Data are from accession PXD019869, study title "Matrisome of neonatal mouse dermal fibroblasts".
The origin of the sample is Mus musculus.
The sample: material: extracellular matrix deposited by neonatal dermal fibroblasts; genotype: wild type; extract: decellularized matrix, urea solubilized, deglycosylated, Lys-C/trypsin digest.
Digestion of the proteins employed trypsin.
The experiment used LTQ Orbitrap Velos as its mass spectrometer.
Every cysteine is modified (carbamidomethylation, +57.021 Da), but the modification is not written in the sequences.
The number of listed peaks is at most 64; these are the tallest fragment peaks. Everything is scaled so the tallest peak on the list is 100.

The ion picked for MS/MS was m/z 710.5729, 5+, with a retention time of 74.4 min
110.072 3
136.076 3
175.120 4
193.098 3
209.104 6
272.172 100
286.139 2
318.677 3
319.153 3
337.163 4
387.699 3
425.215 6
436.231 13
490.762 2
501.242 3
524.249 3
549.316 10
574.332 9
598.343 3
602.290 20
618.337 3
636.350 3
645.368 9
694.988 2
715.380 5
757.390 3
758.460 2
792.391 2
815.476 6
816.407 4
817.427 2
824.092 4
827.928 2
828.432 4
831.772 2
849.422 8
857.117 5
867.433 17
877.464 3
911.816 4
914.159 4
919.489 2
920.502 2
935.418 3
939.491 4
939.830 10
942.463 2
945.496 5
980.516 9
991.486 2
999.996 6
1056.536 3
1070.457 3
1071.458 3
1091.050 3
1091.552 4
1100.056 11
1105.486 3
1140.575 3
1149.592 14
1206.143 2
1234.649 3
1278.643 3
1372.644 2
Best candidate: HAQVISSSGIVSLGIGDRNIDRTDLQTITNDPR
How sure: 90%
Lower-ranked matches: -
Formula: C148H250N48O53
Calculated monoisotopic mass: 3547.8343 Da
Share of listed intensity explained: 64%
Residues whose order the peaks leave open: H1-A2, S7-G9, S12-L13, G14-Q26, N30-D31
Matched peaks:
imm(H)	110.072
y1	175.120
b2	209.104
y2	272.172
int IGD	286.139
b6²⁺	318.677
b3-H2O	319.153
b3	337.163
b9-H2O²⁺	425.215
b4	436.231
b10²⁺	490.762
y4	501.242
b5	549.316
y5	602.290
b6-H2O	618.337
b6	636.350
y6	715.380
y20³⁺	757.390
y22³⁺	824.092
b9-H2O	849.422
y23³⁺	857.117
b9	867.433
b26³⁺	911.816
b27³⁺	945.496
b10	980.516
b12-NH3	1149.592